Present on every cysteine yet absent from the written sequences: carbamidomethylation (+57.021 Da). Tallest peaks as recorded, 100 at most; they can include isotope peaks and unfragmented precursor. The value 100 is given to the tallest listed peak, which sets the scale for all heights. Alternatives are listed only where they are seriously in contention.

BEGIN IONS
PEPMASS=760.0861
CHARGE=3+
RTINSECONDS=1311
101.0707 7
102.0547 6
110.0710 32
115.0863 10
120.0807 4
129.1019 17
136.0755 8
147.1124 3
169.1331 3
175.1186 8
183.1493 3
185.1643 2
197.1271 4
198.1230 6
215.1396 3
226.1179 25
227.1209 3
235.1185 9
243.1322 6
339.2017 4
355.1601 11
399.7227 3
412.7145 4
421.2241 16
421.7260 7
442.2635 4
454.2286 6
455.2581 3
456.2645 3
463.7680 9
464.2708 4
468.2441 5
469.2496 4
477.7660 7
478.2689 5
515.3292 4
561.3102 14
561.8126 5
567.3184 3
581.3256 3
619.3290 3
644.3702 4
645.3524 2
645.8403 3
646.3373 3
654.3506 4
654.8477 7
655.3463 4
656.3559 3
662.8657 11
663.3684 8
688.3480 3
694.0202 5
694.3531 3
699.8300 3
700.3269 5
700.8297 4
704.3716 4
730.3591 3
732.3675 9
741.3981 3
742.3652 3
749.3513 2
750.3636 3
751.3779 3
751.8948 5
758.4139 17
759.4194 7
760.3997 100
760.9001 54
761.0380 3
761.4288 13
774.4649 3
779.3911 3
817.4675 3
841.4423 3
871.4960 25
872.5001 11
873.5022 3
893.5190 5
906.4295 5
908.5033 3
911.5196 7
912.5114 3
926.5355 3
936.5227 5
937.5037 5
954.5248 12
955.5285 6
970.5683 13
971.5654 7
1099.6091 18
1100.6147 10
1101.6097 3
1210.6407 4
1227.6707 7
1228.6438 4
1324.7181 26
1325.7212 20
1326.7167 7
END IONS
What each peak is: 101.0707 -> imm Q, 102.0547 -> imm E, 110.0710 -> imm H, 175.1186 -> y1, 198.1230 -> int. PQ-28, 226.1179 -> int. PQ, 227.1209 -> int. PQ isotope, 235.1185 -> b2, 339.2017 -> int. LPQ, 355.1601 -> int. PQE, 412.7145 -> b7-17^2, 421.2241 -> b7^2, 421.7260 -> b7^2 isotope, 454.2286 -> int. PQEV, 468.2441 -> int. LPQE, 477.7660 -> b8^2, 478.2689 -> b8^2 isotope, 515.3292 -> y4, 644.3702 -> y5, 645.8403 -> b11-18^2, 646.3373 -> b11-18^2 isotope, 654.3506 -> y11-17^2, 654.8477 -> b11^2, 655.3463 -> b11^2 isotope, 662.8657 -> y11^2, 663.3684 -> y11^2 isotope, 704.3716 -> b12^2, 758.4139 -> y6, 759.4194 -> y6 isotope, 841.4423 -> b7, 871.4960 -> y7, 872.5001 -> y7 isotope, 873.5022 -> y7 2nd isotope, 926.5355 -> a8, 936.5227 -> b8-18, 937.5037 -> b8-17, 954.5248 -> b8, 955.5285 -> b8 isotope, 970.5683 -> y8, 971.5654 -> y8 isotope, 1099.6091 -> y9, 1100.6147 -> y9 isotope, 1101.6097 -> y9 2nd isotope, 1210.6407 -> y10-17, 1227.6707 -> y10, 1324.7181 -> y11, 1325.7212 -> y11 isotope, 1326.7167 -> y11 2nd isotope
Possible peptides: {"HPIK[+43.0058]HQGLPQEVLNENLLR": "80%", "another sequence or form": "20%"}
Observed mass: 2277.236 Da

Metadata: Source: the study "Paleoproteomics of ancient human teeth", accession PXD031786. In terms of species, the sample is from Homo sapiens. Recorded for this sample: material: ancient tooth. Enzyme: trypsin. Mass spectrometer: Orbitrap Exploris 480.